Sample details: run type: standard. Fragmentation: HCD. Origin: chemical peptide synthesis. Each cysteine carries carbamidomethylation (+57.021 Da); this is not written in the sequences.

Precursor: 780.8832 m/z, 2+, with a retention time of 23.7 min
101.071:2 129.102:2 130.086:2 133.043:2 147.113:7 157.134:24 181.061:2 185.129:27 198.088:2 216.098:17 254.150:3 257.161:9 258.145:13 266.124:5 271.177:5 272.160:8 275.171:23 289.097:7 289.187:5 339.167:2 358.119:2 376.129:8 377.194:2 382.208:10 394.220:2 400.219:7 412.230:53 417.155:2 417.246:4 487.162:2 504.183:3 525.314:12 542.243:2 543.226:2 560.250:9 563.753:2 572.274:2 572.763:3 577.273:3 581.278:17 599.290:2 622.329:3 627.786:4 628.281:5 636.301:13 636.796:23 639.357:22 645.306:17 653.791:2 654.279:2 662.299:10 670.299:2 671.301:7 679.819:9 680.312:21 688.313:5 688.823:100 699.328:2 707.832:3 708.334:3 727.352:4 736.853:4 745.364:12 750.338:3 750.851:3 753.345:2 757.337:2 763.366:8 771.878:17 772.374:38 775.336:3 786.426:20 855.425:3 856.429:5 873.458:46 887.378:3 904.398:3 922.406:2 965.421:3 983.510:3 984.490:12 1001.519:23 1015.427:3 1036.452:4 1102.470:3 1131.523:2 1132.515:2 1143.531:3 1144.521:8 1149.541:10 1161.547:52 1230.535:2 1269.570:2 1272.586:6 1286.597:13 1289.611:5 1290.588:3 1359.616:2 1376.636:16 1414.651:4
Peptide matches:
* ALSQCQSFNIHQK (very strong)
Mods: only the fixed ones; Elemental formula: C66H105N21O21S; Calculated monoisotopic mass: 1559.7515 Da; Precursor error: +0.2 ppm; Backbone bonds with an ion: 12 of 12
Matched peaks:
101.071 → immonium Q
129.102 → y1-H2O
130.086 → y1-NH3
133.043 → immonium C(cam)
147.113 → y1
157.134 → a2
185.129 → b2
198.088 → int. SQ-H2O
216.098 → int. SQ
254.150 → b3-H2O
257.161 → y2-H2O
258.145 → y2-NH3
266.124 → int. HQ
272.160 → b3
275.171 → y2
289.097 → int. QC
358.119 → int. SQC-H2O
376.129 → int. SQC
382.208 → b4-H2O
394.220 → y3-H2O
400.219 → b4
412.230 → y3
417.155 → int. QCQ
525.314 → y4
542.243 → b5-H2O
543.226 → b5-NH3
560.250 → b5
572.274 → y9-H2O²⁺
572.763 → y9-NH3²⁺
581.278 → y9²⁺
622.329 → y5-NH3
636.301 → y10-H2O²⁺
636.796 → y10-NH3²⁺
639.357 → y5
645.306 → y10²⁺
670.299 → b6-H2O
679.819 → y11-H2O²⁺
680.312 → y11-NH3²⁺
688.313 → b6
688.823 → y11²⁺
707.832 → b12²⁺
708.334 → b12²⁺ 13C
736.853 → y12-NH3²⁺
745.364 → y12²⁺
757.337 → b7-H2O
771.878 → prec-H2O²⁺
772.374 → prec-NH3²⁺
775.336 → b7
786.426 → y6
856.429 → y7-NH3
873.458 → y7
904.398 → b8-H2O
922.406 → b8
983.510 → y8-H2O
984.490 → y8-NH3
1001.519 → y8
1036.452 → b9
1131.523 → b10-H2O
1132.515 → b10-NH3
1143.531 → y9-H2O
1144.521 → y9-NH3
1149.541 → b10
1161.547 → y9
1269.570 → b11-NH3
1272.586 → y10-NH3
1286.597 → b11
1289.611 → y10
1359.616 → y11-NH3
1376.636 → y11
1414.651 → b12